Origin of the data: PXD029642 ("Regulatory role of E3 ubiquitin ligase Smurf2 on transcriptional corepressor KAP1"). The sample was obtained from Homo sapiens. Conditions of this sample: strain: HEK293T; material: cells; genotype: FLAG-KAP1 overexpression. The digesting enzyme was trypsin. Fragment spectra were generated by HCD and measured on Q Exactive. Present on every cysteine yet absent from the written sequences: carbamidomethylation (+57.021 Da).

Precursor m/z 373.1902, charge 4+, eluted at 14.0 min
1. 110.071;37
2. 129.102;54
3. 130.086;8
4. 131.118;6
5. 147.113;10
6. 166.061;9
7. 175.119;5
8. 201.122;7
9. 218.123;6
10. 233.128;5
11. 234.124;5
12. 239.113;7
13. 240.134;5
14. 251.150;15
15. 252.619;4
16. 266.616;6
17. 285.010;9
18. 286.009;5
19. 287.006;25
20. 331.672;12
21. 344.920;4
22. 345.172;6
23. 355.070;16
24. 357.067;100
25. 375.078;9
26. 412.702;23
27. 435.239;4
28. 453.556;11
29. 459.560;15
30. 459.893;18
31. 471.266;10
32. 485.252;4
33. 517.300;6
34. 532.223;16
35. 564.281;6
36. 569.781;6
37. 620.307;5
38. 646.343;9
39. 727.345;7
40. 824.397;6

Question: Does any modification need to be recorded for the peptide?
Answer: No, none to report.

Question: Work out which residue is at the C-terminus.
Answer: Lysine, K.

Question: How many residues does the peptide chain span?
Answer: Number of residues: 12.

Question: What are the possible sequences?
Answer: IHTGEKPYECKK
Certainty: near certain, 98%

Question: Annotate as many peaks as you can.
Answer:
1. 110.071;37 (H immonium)
2. 129.102;54 (y(1)-H2O)
3. 130.086;8 (y(1)-NH3)
4. 131.118;6 (?)
5. 147.113;10 (y(1))
6. 166.061;9 (?)
7. 175.119;5 (?)
8. 201.122;7 (?)
9. 218.123;6 (y(3)^2+)
10. 233.128;5 (?)
11. 234.124;5 (?)
12. 239.113;7 (?)
13. 240.134;5 (?)
14. 251.150;15 (b(2))
15. 252.619;4 (?)
16. 266.616;6 (?)
17. 285.010;9 (?)
18. 286.009;5 (?)
19. 287.006;25 (?)
20. 331.672;12 (?)
21. 344.920;4 (y(11)^4+)
22. 345.172;6 (y(11)^4+ iso1)
23. 355.070;16 (?)
24. 357.067;100 (?)
25. 375.078;9 (?)
26. 412.702;23 (y(6)^2+)
27. 435.239;4 (y(3))
28. 453.556;11 (?)
29. 459.560;15 (y(11)^3+)
30. 459.893;18 (y(11)^3+ iso1)
31. 471.266;10 (?)
32. 485.252;4 (?)
33. 517.300;6 (?)
34. 532.223;16 (?)
35. 564.281;6 (y(4))
36. 569.781;6 (y(9)^2+)
37. 620.307;5 (y(10)^2+)
38. 646.343;9 (?)
39. 727.345;7 (y(5))
40. 824.397;6 (y(6))